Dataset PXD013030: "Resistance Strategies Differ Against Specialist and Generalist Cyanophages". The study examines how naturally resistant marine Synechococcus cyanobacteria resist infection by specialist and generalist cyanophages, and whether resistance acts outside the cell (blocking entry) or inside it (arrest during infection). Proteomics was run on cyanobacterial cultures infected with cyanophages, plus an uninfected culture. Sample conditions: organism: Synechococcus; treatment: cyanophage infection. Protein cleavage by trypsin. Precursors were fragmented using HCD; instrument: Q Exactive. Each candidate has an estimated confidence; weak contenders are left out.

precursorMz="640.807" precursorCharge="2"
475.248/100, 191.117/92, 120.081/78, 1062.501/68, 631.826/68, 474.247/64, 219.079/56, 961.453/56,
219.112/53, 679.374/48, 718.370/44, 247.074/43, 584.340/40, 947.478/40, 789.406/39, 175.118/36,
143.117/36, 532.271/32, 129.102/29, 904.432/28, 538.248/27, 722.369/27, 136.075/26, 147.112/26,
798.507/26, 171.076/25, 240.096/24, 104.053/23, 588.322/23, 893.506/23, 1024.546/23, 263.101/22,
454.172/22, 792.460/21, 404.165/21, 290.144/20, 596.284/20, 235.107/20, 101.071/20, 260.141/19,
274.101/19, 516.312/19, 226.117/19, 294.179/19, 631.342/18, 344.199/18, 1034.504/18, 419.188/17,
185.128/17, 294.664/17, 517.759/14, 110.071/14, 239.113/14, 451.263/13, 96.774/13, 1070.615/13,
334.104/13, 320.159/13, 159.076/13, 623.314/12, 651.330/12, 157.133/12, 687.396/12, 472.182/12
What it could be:
#1 AFTGDASVLEDR (prob. 99%)
Monoisotopic mass: 1279.6044 Da
Share of listed intensity explained: 34%
Cleavages seen: 10 of 11
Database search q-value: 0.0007
Termini: one end was not made by the enzyme
Residues the ladder does not order: A1-F2
Fragment matches:
- imm(F), 120.081
- y1, 175.118
- a2, 191.117
- b2, 219.112
- int(TGD), 274.101
- y2, 290.144
- b3, 320.159
- y3, 419.188
- y4, 532.271
- y11-H2O 2+, 596.284
- y5, 631.342
- y6, 718.370
- y7, 789.406
- y8, 904.432
- y9, 961.453
- y10, 1062.501